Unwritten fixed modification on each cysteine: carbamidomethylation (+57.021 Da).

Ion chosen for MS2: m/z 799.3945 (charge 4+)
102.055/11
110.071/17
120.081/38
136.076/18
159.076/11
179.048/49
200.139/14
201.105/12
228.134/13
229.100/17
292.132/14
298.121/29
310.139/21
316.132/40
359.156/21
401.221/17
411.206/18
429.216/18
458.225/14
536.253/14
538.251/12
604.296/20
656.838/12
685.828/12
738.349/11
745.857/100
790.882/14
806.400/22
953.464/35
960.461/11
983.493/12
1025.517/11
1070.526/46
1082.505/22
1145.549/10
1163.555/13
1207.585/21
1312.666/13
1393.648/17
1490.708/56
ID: GTEAVGSTFLEAIPMSLPPDVEFNRPFLC
Estimated confidence: 0.90
Modifications: only the fixed ones
Elemental formula: C144H220N34O44S2
Monoisotopic mass: 3193.5464 Da
Precursor error: +0.8 ppm
Bonds covered: 12 of 28
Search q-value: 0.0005
Protein: Alpha-1-antiproteinase (SERPINA1, P34955)
Location: 366-394
Taxon: Bos taurus
Measured neutral mass: 3193.549 Da
Termini: one end was not made by the enzyme
Peak annotations:
m/z 102.055: immonium E
m/z 120.081: immonium F
m/z 159.076: b2
m/z 179.048: y1
m/z 201.105: internal PM-CO
m/z 228.134: internal AVG
m/z 229.100: internal PM
m/z 292.132: y2
m/z 298.121: internal PMS-H2O
m/z 310.139: internal PPD
m/z 316.132: internal PMS
m/z 359.156: b4
m/z 429.216: internal IPMS
m/z 458.225: b5
m/z 536.253: y4
m/z 538.251: internal PPDVE
m/z 745.857: y12++
m/z 806.400: y6
m/z 953.464: y7
m/z 1082.505: y8
m/z 1145.549: b12-H2O
m/z 1163.555: b12
m/z 1393.648: y11
m/z 1490.708: y12

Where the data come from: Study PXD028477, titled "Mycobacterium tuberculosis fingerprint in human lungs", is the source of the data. The study covers Homo sapiens and Mycobacterium tuberculosis H37Rv. Sample details: material: exhaled breath condensate; extract: total protein, trypsin digest. The protein sample was treated with trypsin for digestion. Spectra were acquired on Q Exactive HF-X.